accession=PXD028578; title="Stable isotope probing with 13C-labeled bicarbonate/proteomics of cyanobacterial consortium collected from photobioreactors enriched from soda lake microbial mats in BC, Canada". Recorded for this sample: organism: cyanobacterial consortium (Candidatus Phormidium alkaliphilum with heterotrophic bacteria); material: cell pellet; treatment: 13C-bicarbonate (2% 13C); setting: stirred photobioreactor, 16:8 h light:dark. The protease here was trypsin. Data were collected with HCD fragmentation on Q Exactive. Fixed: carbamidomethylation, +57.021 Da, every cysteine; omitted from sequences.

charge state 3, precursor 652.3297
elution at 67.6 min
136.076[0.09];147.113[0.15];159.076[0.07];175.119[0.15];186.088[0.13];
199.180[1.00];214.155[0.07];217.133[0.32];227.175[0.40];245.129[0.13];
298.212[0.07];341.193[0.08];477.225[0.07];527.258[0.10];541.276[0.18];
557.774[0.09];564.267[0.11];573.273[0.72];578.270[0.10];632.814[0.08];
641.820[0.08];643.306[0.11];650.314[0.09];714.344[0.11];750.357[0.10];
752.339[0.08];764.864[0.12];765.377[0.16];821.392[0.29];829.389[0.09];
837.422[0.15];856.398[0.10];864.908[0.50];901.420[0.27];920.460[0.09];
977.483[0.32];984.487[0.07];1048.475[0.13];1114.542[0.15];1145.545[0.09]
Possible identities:
#1 IIAETGAGQHGVATATACAR 0.99
Modifications: only the fixed ones
Chemical formula: C80H135N27O28S
Calculated mass: 1953.9691 Da
Mass error: -0.9 ppm
Bonds covered: 13 of 19
Fragment matches: 175.12 = y1, 477.23 = y4, 578.27 = y5, 750.36 = y7, 821.39 = y8, 920.46 = y9, 977.48 = y10, 1114.54 = y11, 557.77 = y11^2, 650.31 = y13^2, 714.34 = y15^2, 764.86 = y16^2, 829.39 = y17^2, 864.91 = y18^2, 227.18 = b2, 298.21 = b3, 856.40 = y18-17^2, 199.18 = a2, 186.09 = GQ internal
Likely interfering peptide: GTPFGGM(+15.99)LGEGHK (2+), giving 147.11 = y1, 159.08 = b2, 341.19 = y3, 527.26 = y5, 901.42 = y9, 1145.55 = y11